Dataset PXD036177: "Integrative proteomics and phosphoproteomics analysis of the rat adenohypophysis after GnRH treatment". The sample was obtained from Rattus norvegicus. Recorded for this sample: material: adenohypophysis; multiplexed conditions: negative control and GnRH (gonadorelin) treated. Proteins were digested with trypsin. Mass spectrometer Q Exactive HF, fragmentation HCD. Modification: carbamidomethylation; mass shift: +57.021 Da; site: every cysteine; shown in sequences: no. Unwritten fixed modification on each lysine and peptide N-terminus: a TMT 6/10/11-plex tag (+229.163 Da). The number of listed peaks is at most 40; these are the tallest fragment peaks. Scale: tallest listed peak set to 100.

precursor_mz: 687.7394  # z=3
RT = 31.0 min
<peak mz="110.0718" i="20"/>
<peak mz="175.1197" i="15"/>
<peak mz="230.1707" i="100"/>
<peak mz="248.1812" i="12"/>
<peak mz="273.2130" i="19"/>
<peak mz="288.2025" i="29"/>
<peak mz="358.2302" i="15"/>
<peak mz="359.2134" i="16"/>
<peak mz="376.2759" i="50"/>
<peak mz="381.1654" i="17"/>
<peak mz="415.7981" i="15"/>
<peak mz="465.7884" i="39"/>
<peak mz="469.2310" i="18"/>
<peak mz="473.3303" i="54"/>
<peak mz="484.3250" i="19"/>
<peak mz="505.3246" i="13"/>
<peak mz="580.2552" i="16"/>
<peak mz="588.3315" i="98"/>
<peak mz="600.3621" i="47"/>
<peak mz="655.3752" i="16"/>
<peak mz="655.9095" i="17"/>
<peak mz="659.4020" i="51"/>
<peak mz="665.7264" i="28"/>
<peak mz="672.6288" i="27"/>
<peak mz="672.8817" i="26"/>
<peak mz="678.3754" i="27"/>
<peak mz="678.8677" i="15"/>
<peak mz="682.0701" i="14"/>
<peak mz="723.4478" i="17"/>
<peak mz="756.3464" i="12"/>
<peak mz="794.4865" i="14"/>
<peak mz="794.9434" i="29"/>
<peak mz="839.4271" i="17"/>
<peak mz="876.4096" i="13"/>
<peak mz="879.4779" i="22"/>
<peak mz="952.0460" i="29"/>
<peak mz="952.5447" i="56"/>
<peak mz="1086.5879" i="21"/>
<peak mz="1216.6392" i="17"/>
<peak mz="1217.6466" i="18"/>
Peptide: ETCQQLLEKPK
Confidence: confident
Chemical formula: C82[13C]12H160N19[15N]3O26S | Matched intensity: 26% | Cleavages seen: 5 of 10 | Observed mass: 2060.196 Da | Order not fixed by the main ion series: T2-Q5, L6-E8
Ion assignments: intact tag 230.1707 | b1 359.2134 | y1 376.2759 | y3 2+ 415.7981 | y2 473.3303 | prec-NH3 3+ 682.0701 | b9 2+ 794.9434 | b5 876.4096